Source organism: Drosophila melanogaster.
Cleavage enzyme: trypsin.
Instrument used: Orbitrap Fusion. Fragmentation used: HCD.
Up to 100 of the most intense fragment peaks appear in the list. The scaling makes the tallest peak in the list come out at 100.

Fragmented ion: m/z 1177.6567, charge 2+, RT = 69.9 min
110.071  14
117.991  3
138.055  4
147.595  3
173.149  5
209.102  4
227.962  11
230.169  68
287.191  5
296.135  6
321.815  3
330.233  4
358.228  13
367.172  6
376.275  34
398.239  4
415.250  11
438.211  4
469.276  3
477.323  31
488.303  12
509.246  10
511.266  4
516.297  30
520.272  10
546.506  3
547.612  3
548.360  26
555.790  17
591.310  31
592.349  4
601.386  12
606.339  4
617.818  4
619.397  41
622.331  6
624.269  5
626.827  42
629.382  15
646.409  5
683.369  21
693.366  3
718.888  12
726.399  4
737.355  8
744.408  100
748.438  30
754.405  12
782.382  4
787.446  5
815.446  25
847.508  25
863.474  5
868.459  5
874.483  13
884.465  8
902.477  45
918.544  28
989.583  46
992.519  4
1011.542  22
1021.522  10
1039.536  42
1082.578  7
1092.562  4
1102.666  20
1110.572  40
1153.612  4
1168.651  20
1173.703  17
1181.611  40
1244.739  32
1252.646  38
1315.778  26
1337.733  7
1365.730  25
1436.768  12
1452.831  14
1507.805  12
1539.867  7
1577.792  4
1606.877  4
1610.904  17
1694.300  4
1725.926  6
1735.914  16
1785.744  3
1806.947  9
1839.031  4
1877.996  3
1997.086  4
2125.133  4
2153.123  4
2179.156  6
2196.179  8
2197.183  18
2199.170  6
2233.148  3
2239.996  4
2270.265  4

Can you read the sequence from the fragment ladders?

With a charge of 2+, the precursor at m/z 1177.6567 amounts to 2353.299 Da as a neutral molecule.

y series, read from the C-terminus, beginning at water plus a proton (19.018):
y1 376.275: +357.257 = K(+229.16)
y2 477.323: +101.048 = T
y3 548.360: +71.037 = A
y4 619.397: +71.037 = A
y5 748.438: +129.041 = E
y6 847.508: +99.070 = V
y7 918.544: +71.036 = A
y8 989.583: +71.039 = A
y9 1102.666: +113.083 = L/I
y10 1173.703: +71.037 = A
y11 1244.739: +71.036 = A
y12 1315.778: +71.039 = A
y13 1452.831: +137.053 = H
y14 1539.867: +87.036 = S
y15 1610.904: +71.037 = A
y16 1725.926: +115.022 = D
y? 1997.086: +271.160 = residues not identified by this step
Step from the final y ion to the whole peptide (MH+): 357.22 = a gap that fits Q, or A + G, after taking off the terminal +229.16 (order open)

b series from the N-terminal end, starting value H+ (1.007):
b1 287.191: +286.184 = G with the terminal +229.16
b2 358.228: +71.037 = A
b3 415.250: +57.022 = G
b4 516.297: +101.047 = T
b5 629.382: +113.085 = L/I
b6 744.408: +115.026 = D
b7 815.446: +71.038 = A
b8 902.477: +87.031 = S
b9 1039.536: +137.059 = H
b10 1110.572: +71.036 = A
b11 1181.611: +71.039 = A
b12 1252.646: +71.035 = A
b13 1365.730: +113.084 = L/I
b14 1436.768: +71.038 = A
b15 1507.805: +71.037 = A
b16 1606.877: +99.072 = V
b17 1735.914: +129.037 = E
b18 1806.947: +71.033 = A
b19 1877.996: +71.049 = A
MH+ less water exceeds the last b ion by 458.30, corresponding to a gap that fits K(+229.16) + T (order open)

With a calculated mass of 2353.301 Da, (tmt)-GAGTIDASHAAAIAAVEAATK(tmt) is the matched peptide. Telling L from I takes more than these masses.

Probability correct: 99%
What each peak is: y1 at 376.275, y2 at 477.323, y3 at 548.360, y4 at 619.397, y5 at 748.438, y6 at 847.508, y7 at 918.544, y8 at 989.583, y9 at 1102.666, y10 at 1173.703, y11 at 1244.739, y12 at 1315.778, y13 at 1452.831, y14 at 1539.867, y15 at 1610.904, y16 at 1725.926, y16^2 at 863.474, y17 at 1839.031, y19 at 1997.086, b1 at 287.191, b2 at 358.228, b3 at 415.250, b4 at 516.297, b5 at 629.382, b6 at 744.408, b7 at 815.446, b8 at 902.477, b9 at 1039.536, b10 at 1110.572, b10^2 at 555.790, b11 at 1181.611, b11^2 at 591.310, b12 at 1252.646, b12^2 at 626.827, b13 at 1365.730, b13^2 at 683.369, b14 at 1436.768, b14^2 at 718.888, b15 at 1507.805, b15^2 at 754.405, b16 at 1606.877, b17 at 1735.914, b17^2 at 868.459, b18 at 1806.947, b19 at 1877.996, y4-H2O at 601.386, b6-H2O at 726.399, b8-H2O at 884.465, b9-H2O at 1021.522, b10-H2O at 1092.562, b12-H2O^2 at 617.818, a2 at 330.233, a4 at 488.303, a7 at 787.446, a8 at 874.483, a9 at 1011.542, a10 at 1082.578, a11 at 1153.612, a13 at 1337.733, parent-H2O^2 at 1168.651, int. HA at 209.102, int. ASH at 296.135, int. ASHA at 367.172, imm(H) at 110.071, tag ion at 230.169